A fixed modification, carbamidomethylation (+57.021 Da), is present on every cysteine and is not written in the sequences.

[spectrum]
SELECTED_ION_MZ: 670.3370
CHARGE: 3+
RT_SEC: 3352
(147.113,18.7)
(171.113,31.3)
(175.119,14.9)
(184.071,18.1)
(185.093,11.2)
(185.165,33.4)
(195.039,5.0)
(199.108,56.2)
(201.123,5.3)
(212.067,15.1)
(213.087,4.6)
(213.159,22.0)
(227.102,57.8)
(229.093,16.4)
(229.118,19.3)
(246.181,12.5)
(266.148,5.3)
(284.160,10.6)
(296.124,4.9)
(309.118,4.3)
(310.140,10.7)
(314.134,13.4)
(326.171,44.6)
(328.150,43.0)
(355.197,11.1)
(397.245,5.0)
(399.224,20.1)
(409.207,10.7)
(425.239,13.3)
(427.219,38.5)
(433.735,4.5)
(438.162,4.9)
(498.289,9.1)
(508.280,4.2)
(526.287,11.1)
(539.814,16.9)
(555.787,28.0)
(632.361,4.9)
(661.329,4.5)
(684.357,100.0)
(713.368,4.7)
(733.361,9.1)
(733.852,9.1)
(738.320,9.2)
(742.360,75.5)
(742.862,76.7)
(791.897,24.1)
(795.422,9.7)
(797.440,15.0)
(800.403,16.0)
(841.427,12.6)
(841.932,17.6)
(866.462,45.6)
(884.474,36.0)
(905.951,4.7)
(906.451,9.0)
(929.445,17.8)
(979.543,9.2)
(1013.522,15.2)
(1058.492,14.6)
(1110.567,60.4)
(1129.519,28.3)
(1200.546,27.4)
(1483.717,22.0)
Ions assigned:
m/z 742.862: y_14^2 13C
m/z 742.360: y_14^2
m/z 199.108: b_2
m/z 326.171: internal PEV
m/z 328.150: b_3
m/z 427.219: b_4
m/z 171.113: a_2
m/z 1129.519: y_10
m/z 1200.546: y_11
m/z 791.897: y_15^2
m/z 1483.717: y_14
m/z 399.224: a_4
m/z 147.113: y_1
m/z 929.445: y_8
m/z 841.932: y_16^2 13C
m/z 800.403: y_7
m/z 1058.492: y_9
m/z 425.239: internal PEVV
m/z 841.427: y_16^2
m/z 355.197: internal PSVA
m/z 526.287: b_5
m/z 310.140: b_3-18
m/z 409.207: b_4-18
m/z 284.160: internal VPS
m/z 733.361: y_14-18^2
m/z 498.289: a_5
m/z 733.852: y_14-17^2
m/z 906.451: y_17^2 13C
m/z 266.148: internal VPS-18
m/z 713.368: y_6
m/z 905.951: y_17^2
m/z 508.280: b_5-18
Leading candidate: TPEVVPSVAAEESHRGSEK, 0.99
Formula: C84H137N25O32 | Calculated monoisotopic mass: 2007.9861 Da | Error: +1.5 ppm | Share of listed intensity explained: 53% | Source protein: Ankyrin-2 (Ank2, Q8C8R3) | Species: Mus musculus | Measured neutral mass: 2007.989 Da | Residues the ladder does not order: T1-P2, P6-V8, H14-E18

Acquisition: Sample: Mus musculus. Conditions of this sample: material: whole brain lysate immunoprecipitate; treatment: control IgG IP; extract: gel plug in-gel tryptic digest. Peptides were generated by digestion with trypsin. Precursors were fragmented using HCD; instrument: Q Exactive Plus.